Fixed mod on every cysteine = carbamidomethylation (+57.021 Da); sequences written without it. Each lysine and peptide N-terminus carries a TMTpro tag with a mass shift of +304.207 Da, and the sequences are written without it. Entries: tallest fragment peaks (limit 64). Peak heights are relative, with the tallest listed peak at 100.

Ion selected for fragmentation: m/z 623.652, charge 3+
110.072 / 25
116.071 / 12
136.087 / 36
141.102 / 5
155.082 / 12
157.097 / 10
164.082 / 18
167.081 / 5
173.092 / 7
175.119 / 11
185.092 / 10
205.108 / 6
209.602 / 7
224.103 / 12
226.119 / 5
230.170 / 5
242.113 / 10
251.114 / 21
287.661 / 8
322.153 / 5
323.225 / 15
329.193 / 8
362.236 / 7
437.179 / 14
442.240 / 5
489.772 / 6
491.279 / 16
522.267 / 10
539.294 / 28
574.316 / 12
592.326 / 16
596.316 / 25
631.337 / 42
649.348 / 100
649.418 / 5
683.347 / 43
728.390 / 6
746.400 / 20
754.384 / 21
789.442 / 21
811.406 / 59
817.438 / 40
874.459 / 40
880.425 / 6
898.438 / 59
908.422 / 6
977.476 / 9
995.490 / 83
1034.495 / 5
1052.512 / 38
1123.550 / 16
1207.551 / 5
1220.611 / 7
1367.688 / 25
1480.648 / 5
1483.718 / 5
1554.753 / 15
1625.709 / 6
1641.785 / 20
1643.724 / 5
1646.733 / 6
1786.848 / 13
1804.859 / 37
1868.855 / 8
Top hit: GETGPAGPSGASGPP(ox)GPR
Posterior probability: 90%
PTMs: oxidation on P15
Elemental formula: C72[13C]7H126N22[15N]2O28
Theoretical neutral mass: 1867.9349 Da
Explained intensity: 70%
Cleavages seen: 16 of 17
Taxon: Python bivittatus
Precursor neutral mass: 1867.934 Da
Residues whose order the peaks leave open: G16-P17
Annotation: y1 (175.12); y3 (329.19); y4 (442.24); y5 (539.29); y6 (596.32); y7 (683.35); y8 (754.38); y9 (811.41); y10 (898.44); y11 (995.49); y12 (1052.51); y13 (1123.55); y14 (1220.61); b1 (362.24); b2 (491.28); b3 (592.33); b4 (649.35); b5 (746.40); b6 (817.44); b7 (874.46); y5-NH3 (522.27); y10-H2O (880.43); y11-H2O (977.48); y12-H2O (1034.50); b3-H2O (574.32); b4-H2O (631.34); b5-H2O (728.39); a6 (789.44); int GP (155.08); int PS-CO (157.10); int PS-H2O (167.08); int PS (185.09); int GPS-H2O (224.10); int GPA (226.12); int GPS (242.11)

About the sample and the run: This sample is of Python bivittatus origin. Experimental condition: material: heart ventricle tissue; mixed: pooled feeding timepoints (TMT multiplex). Protease used: trypsin. Instrument used: Q Exactive HF-X. Where isotope peaks gave a fragment's charge, it was converted to its singly charged m/z.